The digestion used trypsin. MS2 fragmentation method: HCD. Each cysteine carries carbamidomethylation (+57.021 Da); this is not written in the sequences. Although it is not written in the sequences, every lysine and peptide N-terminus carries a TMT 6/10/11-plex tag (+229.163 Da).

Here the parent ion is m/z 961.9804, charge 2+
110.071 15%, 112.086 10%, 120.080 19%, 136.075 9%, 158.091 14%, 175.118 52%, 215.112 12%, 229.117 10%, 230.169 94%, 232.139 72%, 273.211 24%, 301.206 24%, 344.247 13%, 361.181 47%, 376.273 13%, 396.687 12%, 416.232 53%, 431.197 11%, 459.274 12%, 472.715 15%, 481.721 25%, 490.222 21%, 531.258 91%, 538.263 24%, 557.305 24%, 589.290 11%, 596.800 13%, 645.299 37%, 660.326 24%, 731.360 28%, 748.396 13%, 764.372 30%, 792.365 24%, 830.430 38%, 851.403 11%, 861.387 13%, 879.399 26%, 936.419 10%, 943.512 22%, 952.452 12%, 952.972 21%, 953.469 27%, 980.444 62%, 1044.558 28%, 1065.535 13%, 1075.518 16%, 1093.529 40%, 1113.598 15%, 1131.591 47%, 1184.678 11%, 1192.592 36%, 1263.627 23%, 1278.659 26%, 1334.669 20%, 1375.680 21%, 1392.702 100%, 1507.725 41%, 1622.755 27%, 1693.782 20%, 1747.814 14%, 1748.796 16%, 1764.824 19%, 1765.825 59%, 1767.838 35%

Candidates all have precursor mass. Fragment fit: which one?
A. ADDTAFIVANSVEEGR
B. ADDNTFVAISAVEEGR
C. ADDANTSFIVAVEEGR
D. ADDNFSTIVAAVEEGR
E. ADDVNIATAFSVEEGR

ADDNFSTIVAAVEEGR, choice D.

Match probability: 99%
Labelled peaks: 175.118 -> y1 | 232.139 -> y2 | 361.181 -> y3 | 490.222 -> y4 | 589.290 -> y5 | 660.326 -> y6 | 731.360 -> y7 | 830.430 -> y8 | 943.512 -> y9 | 1044.558 -> y10 | 1131.591 -> y11 | 1278.659 -> y12 | 1392.702 -> y13 | 1507.725 -> y14 | 1622.755 -> y15 | 301.206 -> b1 | 416.232 -> b2 | 531.258 -> b3 | 645.299 -> b4 | 792.365 -> b5 | 879.399 -> b6 | 980.444 -> b7 | 1093.529 -> b8 | 1192.592 -> b9 | 1263.627 -> b10 | 1334.669 -> b11 | 158.091 -> y1-NH3 | 215.112 -> y2-NH3 | 1375.680 -> y13-NH3 | 861.387 -> b6-H2O | 1075.518 -> b8-H2O | 273.211 -> a1 | 764.372 -> a5 | 851.403 -> a6 | 952.452 -> a7 | 1065.535 -> a8 | 952.972 -> precursor-H2O++ | 953.469 -> precursor-NH3++ | 229.117 -> int VE | 112.086 -> immonium R-NH3 | 120.080 -> immonium F | 230.169 -> whole tag